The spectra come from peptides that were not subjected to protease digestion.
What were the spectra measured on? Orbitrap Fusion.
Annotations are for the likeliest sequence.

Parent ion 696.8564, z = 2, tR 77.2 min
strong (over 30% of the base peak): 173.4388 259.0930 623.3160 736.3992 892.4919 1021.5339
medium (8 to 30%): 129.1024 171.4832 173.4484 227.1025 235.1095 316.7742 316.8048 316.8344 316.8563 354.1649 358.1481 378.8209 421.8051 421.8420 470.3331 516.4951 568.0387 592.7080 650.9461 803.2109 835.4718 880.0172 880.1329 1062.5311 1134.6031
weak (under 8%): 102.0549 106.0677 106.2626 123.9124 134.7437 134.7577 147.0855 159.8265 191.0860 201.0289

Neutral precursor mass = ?
A neutral mass of 1391.698 Da follows from (m/z − 1.00728) × 2.

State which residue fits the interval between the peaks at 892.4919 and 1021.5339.
Observed 129.0420, residue mass 129.0426, matched to glutamate (E).

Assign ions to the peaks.
m/z 102.05: a1
m/z 259.09: b2
m/z 354.16: b3-H2O
m/z 623.32: y5
m/z 736.40: y6
m/z 835.47: y7
m/z 892.49: y8
m/z 1021.53: y9

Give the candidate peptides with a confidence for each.
EEIEGVLGRDLY
Estimated confidence: almost certain

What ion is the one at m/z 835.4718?
Peak m/z 835.4718 -> y7: the last 7 residues (VLGRDLY), charge 1+.

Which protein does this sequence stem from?
Colorectal mutant cancer protein (MCC, P23508), residues 210 to 221.

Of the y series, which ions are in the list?
y5, y6, y7, y8 and y9.